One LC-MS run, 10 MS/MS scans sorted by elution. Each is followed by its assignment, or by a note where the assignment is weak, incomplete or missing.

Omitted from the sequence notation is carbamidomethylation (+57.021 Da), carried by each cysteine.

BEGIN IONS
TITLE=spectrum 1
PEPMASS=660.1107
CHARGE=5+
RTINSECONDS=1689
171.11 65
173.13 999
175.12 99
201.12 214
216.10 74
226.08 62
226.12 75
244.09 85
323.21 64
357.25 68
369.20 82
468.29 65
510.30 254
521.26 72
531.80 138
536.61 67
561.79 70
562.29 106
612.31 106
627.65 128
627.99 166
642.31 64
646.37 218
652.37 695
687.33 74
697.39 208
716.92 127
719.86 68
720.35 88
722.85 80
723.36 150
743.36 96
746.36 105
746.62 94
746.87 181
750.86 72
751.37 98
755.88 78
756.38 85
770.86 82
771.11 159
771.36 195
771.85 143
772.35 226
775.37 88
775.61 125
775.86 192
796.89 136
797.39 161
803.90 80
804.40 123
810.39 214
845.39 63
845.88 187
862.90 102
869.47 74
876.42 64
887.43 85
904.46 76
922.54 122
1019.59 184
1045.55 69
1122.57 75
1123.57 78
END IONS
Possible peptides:
1. RSLEPS[+79.9663]ENVHGAGGAFPASQTPSKPASADGHR selected as M+1, 0.40
2. RS[+79.9663]LEPSENVHGAGGAFPASQTPSKPASADGHR selected as M+1, 0.35
3. RS[+79.9663]LEPSENVHGAGGAFPASQ[+0.9840]TPSKPASADGHR, 0.15
Protein match: Proto-oncogene tyrosine-protein kinase Src (Src, P05480)
Residues: 16-47
Annotation for the first candidate:
y1: 175.12
y3: 369.20
y11^2: 561.79
y11^2 iso1: 562.29
y12^2: 612.31
y19^3: 627.99
b14-H3PO4^2: 687.33
y14^2: 719.86
b15-H3PO4^2: 722.85
b15-H3PO4^2 iso1: 723.36
y15-H2O^2: 746.36
y15-NH3^2: 746.87
b15^2: 771.85
b15^2 iso1: 772.35
y16^2: 803.90
y16^2 iso1: 804.40
y8: 810.39
b16^2: 845.39
y18-NH3^2: 904.46
y11: 1122.57
y11 iso1: 1123.57

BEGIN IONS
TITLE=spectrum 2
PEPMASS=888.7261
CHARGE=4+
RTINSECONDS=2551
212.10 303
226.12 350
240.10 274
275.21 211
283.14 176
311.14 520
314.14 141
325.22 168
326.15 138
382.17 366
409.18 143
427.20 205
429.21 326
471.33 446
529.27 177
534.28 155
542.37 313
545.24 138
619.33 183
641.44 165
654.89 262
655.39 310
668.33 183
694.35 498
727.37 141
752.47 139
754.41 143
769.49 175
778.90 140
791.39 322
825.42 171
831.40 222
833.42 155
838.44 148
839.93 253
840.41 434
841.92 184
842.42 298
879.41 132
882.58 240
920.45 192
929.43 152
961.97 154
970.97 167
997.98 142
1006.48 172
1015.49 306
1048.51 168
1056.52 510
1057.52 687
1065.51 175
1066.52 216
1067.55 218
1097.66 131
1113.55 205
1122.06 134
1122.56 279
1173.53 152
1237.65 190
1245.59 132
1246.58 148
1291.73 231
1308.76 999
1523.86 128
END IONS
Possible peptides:
1. DKERPKPTDVASQETSSTATLPNNTLQVAPVKK selected as M+1, 0.90
PTMs: none
Protein match: FLYWCH-type zinc finger-containing protein 1 (Flywch1, Q8CI03)
Residues: 38-70
Annotation:
int(PN): 212.10
b2-H2O: 226.12
y2: 275.21
int(PTD): 314.14
int(PVK): 325.22
int(PNN): 326.15
int(PNNT): 427.20
y4: 471.33
b4: 529.27
b9^2: 534.28
y5: 542.37
b11^2: 619.33
y6: 641.44
y12^2: 654.89
y12^2 iso1: 655.39
y7-NH3: 752.47
b6: 754.41
y7: 769.49
b14^2: 791.39
b15-NH3^2: 833.42
b15^2: 841.92
b15^2 iso1: 842.42
y8: 882.58
b17-NH3^2: 920.45
b18-NH3^2: 970.97
b19-NH3^2: 1006.48
b20-H2O^2: 1056.52
b20^2: 1065.51
b9: 1067.55
y10: 1097.66
b21-NH3^2: 1113.55
b21^2: 1122.06
b21^2 iso1: 1122.56
b11: 1237.65
y12-NH3: 1291.73
y12: 1308.76

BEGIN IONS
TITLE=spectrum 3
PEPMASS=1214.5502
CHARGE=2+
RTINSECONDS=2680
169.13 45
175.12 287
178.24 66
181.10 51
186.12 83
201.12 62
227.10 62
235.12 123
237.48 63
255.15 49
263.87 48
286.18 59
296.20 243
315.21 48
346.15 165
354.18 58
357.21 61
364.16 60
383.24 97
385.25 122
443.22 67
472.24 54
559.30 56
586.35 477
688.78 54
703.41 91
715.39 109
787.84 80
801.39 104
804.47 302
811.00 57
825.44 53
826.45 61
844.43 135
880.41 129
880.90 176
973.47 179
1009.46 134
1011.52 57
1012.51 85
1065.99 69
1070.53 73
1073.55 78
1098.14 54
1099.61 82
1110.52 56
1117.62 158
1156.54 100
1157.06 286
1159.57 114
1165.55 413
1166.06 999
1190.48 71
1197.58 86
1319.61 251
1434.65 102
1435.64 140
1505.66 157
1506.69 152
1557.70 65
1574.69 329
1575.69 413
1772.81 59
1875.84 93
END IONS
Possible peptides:
1. VTLAAN[+0.9840]GKS[+79.9663]ADCSVEEEPWKR, 0.90
PTMs: deamidation on N6 and phosphorylation on S9
Protein match: Excitatory amino acid transporter 2 (Slc1a2, P43006)
Residues: 550-570
Annotation:
y1: 175.12
b2: 201.12
int(TLA): 286.18
b3-H2O: 296.20
b4: 385.25
y4: 586.35
y5: 715.39
y13-H3PO4^2: 787.84
b9-H3PO4: 825.44
y6: 844.43
y15-H3PO4^2: 880.41
y7: 973.47
y9: 1159.57
parent-H3PO4^2: 1165.55
parent-H3PO4^2 iso1: 1166.06
y10: 1319.61
y11: 1434.65
y12: 1505.66
y13-H3PO4: 1574.69
y13-H3PO4 iso1: 1575.69

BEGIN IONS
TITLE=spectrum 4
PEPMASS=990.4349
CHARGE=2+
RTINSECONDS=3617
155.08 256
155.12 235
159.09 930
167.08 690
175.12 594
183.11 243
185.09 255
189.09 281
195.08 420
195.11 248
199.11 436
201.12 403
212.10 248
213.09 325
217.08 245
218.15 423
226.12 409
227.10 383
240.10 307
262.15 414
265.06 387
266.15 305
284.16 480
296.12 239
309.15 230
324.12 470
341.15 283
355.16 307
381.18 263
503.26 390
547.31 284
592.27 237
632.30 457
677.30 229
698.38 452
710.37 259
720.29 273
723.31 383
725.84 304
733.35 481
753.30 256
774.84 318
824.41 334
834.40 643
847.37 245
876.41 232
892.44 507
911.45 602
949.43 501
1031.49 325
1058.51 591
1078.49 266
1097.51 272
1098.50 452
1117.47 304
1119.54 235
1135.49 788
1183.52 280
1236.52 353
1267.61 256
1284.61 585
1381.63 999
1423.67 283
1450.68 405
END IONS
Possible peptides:
1. LSTEPS[+79.9663]PEFSNYSEIAK selected as M+1, 0.98
PTMs: phosphorylation on S6
Protein match: Reticulon-4 (Rtn4, Q99P72)
Residues: 685-701
Annotation:
b2-H2O: 183.11
b2: 201.12
y2: 218.15
b3-H2O: 284.16
y5: 547.31
y6: 710.37
y13-H3PO4^2: 725.84
y13^2: 774.84
y7: 824.41
y8: 911.45
y9: 1058.51
y11: 1284.61
y13-H3PO4: 1450.68

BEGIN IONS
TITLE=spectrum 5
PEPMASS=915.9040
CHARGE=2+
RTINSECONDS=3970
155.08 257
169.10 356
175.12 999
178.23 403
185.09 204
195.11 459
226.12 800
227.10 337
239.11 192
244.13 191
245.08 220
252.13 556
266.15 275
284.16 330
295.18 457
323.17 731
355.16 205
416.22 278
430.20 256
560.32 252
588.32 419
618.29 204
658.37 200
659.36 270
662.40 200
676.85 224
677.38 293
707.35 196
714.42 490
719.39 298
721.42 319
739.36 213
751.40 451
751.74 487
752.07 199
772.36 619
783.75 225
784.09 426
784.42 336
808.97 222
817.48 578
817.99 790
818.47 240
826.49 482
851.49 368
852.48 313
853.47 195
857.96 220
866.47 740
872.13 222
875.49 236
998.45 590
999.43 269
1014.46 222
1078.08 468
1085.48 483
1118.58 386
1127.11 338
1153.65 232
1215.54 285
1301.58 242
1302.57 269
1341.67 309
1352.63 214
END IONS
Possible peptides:
1. SPVFS[+79.9663]FSPEPGAGDEAR selected as M+1, 0.75
2. SPVFSFS[+79.9663]PEPGAGDEAR selected as M+1, 0.10
The peaks do not settle the modification site.
Protein match: Serine/threonine-protein kinase BRSK1 (Brsk1, Q5RJI5)
Residues: 450-466
Annotation for the first candidate:
y1: 175.12
b2: 185.09
b3-H2O: 266.15
b3: 284.16
y6: 618.29
y8: 772.36
y10: 998.45
y11: 1085.48
y12-NH3: 1215.54
y13-H3PO4: 1301.58

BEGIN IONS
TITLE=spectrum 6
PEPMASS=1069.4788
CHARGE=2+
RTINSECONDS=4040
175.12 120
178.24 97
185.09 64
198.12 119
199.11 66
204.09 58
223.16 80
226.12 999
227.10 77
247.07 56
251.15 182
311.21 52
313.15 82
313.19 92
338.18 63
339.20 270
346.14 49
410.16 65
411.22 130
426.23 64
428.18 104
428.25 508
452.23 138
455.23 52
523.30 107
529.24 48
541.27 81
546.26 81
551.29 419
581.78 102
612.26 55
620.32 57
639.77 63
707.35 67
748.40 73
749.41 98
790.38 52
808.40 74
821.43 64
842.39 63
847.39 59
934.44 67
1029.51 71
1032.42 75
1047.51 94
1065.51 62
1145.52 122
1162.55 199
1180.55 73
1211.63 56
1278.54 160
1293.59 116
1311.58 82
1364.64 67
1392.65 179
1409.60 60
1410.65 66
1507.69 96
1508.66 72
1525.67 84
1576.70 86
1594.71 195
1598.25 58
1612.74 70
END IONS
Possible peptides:
1. HLSNVSS[+79.9663]TGSIDMVDSPQLA, 0.35
2. HLSNVS[+79.9663]STGSIDMVDSPQLA, 0.35
3. HLSNVSST[+79.9663]GSIDMVDSPQLA, 0.15
4. HLSNVSSTGS[+79.9663]IDMVDSPQLA, 0.10
The peaks do not settle the modification site.
Protein match: Microtubule-associated protein tau (Mapt, P10637)
Residues: 699-718
Annotation for the first candidate:
a2: 223.16
b2: 251.15
int(SPQ): 313.15
y3-H2O: 313.19
b3: 338.18
int(PQL): 339.20
int(DMV): 346.14
y4-NH3: 411.22
int(SPQL): 426.23
int(DSPQ): 428.18
y4: 428.25
b4: 452.23
a5: 523.30
b5: 551.29
b6-H2O: 620.32
b12^2: 639.77
b7-H3PO4: 707.35
b8-H3PO4: 808.40
b10-H2O: 1032.42
b12-H3PO4: 1180.55
b12: 1278.54
b14: 1508.66
b16-H3PO4: 1612.74

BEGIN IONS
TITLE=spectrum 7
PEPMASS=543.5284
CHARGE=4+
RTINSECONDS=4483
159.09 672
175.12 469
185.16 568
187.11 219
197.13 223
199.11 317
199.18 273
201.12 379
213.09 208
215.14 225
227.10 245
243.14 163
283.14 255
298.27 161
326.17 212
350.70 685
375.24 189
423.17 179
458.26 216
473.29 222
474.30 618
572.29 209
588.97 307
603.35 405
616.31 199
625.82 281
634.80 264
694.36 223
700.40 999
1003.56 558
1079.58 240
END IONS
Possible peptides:
1. RKSLVGT[+79.9663]PYWMAPEVISR selected as M+1, 0.55
2. RKS[+79.9663]LVGTPYWMAPEVISR selected as M+1, 0.20
3. RKSLVGTPY[+79.9663]WMAPEVISR selected as M+1, 0.10
The peaks do not settle the modification site.
Annotation for the first candidate:
imm. W: 159.09
y1: 175.12
int(PE-CO): 199.11
int(SL): 201.12
int(PE): 227.10
int(PEV): 326.17
y6^2: 350.70
y3: 375.24
y4: 474.30
y5: 603.35
y6: 700.40

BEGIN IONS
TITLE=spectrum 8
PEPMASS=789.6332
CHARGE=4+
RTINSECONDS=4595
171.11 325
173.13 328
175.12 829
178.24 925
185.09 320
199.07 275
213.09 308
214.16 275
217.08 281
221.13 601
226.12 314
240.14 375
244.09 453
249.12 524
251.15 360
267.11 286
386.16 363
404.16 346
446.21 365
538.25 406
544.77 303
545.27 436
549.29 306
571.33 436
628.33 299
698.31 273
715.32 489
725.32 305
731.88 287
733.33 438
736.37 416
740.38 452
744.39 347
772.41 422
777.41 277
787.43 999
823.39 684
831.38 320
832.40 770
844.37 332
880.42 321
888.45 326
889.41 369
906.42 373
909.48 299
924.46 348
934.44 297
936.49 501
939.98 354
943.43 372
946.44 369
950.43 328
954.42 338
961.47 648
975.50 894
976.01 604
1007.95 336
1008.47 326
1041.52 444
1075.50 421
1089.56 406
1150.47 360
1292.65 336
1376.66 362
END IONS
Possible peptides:
1. EHHLSEVQN[+0.9840]MASEEKLEQVLSSMKENK, 0.60
2. EHHLSEVQ[+0.9840]NMASEEKLEQVLSSMKENK, 0.15
3. EHHLSEVQNMASEEKLEQVLSSMKENK selected as M+1, 0.15
Protein match: Isocitrate dehydrogenase [NAD] subunit, mitochondrial (Idh3b, Q91VA7)
Residues: 81-107
Annotation for the first candidate:
b2: 267.11
b3-H2O: 386.16
b3: 404.16
b9^2: 538.25
b6-H2O: 715.32
b6: 733.33
y6: 736.37
y7: 823.39
b7: 832.40
y23^3: 880.42
y8: 936.49
y16^2: 939.98
b8-NH3: 943.43
y17^2: 975.50
b9: 1075.50
y11: 1292.65
y24^2: 1376.66

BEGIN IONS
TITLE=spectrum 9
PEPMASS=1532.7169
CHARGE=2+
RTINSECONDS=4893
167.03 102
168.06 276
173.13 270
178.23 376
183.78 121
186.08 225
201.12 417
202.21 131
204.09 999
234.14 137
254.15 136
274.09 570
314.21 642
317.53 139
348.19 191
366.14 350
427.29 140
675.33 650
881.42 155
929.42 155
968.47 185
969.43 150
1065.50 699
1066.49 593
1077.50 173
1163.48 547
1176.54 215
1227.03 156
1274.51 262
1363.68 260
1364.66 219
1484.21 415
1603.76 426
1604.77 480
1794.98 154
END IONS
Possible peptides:
1. SLLLADSN[+0.9840]GYTNLPDVVQPS[+79.9663]HSPTENSK, 0.50
2. SLLLADSNGYTNLPDVVQPSHS[+79.9663]PTENSK selected as M+1, 0.35
Protein match: Misshapen-like kinase 1 (Mink1, Q9JM52)
Residues: 873-900
Annotation for the first candidate:
a2: 173.13
b2: 201.12
y2: 234.14
b3: 314.21
y3: 348.19
b4: 427.29
y6: 675.33
y8-H2O: 881.42
y10-H3PO4: 1065.50
y10: 1163.48
y11-NH3: 1274.51
b13: 1363.68
y15-H3PO4: 1603.76
y15-H3PO4 iso1: 1604.77

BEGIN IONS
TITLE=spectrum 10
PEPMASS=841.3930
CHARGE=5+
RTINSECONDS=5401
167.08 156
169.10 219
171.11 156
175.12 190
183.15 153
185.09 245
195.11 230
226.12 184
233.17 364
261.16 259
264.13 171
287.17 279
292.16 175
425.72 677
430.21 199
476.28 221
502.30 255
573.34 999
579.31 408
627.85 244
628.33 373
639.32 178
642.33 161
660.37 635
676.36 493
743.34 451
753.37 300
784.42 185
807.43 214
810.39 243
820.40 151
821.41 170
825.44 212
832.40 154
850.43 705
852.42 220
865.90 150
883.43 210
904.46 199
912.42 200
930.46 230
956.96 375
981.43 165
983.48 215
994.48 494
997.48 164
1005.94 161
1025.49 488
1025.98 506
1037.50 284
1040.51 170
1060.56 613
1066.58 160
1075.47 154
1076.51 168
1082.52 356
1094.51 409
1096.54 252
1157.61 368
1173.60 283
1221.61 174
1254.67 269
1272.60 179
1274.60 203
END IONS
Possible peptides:
1. VKEFGISPSDIPFSQGGGSRPDLSPSYDY[+79.9663]DDFSPSITR selected as M+2, 0.30
2. VKEFGISPSDIPFSQGGGSRPDLSPSY[+79.9663]DYDDFSPSITR selected as M+2, 0.15
3. VKEFGIS[+79.9663]PSDIPFSQGGGSRPDLSPSYDYDDFSPSITR selected as M+2, 0.10
The peaks do not settle the modification site.
Annotation for the first candidate:
y1: 175.12
y5^2: 287.17
y4: 476.28
y5: 573.34
y6: 660.37
y7: 807.43
b24^3: 820.40
y8-H2O: 904.46
y9: 1037.50
b11: 1173.60
b24-NH3^2: 1221.61

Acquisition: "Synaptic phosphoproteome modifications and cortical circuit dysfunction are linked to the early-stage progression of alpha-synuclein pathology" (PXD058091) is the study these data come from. The sample was obtained from Mus musculus. Mice were injected in the cortex or striatum with mouse alpha-synuclein preformed fibrils (PFFs) or monomeric alpha-synuclein as control to model early synucleinopathy. Phosphoproteomics of sensorimotor cortex homogenates 3 months post-injection compares PFF- versus monomer-injected animals for each injection site. Recorded for this sample: strain: C57; material: sensorimotor cortex homogenate; treatment: alpha-synuclein preformed fibrils; time: 3 months post-injection; extract: phosphopeptide enrichment (PolyMAC). Peptides were produced with trypsin as the protease. Instrument: Orbitrap Fusion Lumos (fragmentation by HCD).